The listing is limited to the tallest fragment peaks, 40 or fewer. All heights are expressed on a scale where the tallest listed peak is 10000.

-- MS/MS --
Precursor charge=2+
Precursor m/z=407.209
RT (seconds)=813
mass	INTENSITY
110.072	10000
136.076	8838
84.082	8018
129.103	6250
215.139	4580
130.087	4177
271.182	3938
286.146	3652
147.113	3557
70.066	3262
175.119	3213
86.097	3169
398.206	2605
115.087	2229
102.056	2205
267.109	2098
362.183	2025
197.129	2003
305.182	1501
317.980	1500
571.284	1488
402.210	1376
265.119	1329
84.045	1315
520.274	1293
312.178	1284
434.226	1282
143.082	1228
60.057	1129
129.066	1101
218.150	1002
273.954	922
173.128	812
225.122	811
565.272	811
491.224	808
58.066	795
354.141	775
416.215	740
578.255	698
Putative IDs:
1. EIHESAK (99%)
Formula: C34H56N10O13
Monoisotopic mass: 812.4028 Da
Matched intensity: 63%
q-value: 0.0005
Source protein: Biotin-dependent acyl-coenzyme A carboxylase alpha3 subunit (accA3, I7G6G9)
Position in protein: 261-267
Organism: Mycolicibacterium smegmatis
Neutral mass: 812.403 Da
Marked peaks: 110.07 [imm H], 84.08 [imm K-NH3], 129.10 [y1-H2O], 215.14 [a2], 130.09 [y1-NH3], 286.15 [y5 2+], 147.11 [y1], 86.10 [imm L/I], 398.21 [precursor-H2O 2+], 102.06 [a1], 267.11 [HE internal], 362.18 [b3-H2O], 305.18 [y3], 571.28 [y5], 84.05 [imm E-H2O], 434.23 [y4], 218.15 [y2], 225.12 [b2-H2O], 491.22 [b4-H2O], 354.14 [HES internal], 416.22 [y4-H2O], 578.26 [b5-H2O]

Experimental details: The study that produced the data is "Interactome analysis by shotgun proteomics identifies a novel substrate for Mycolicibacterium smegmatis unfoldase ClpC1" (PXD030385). The specimen is from Mycolicibacterium smegmatis MC2 155. Recorded for this sample: strain: MC2155; treatment: anti-FLAG co-immunoprecipitation. The proteins were cleaved with trypsin. The instrument was Q Exactive.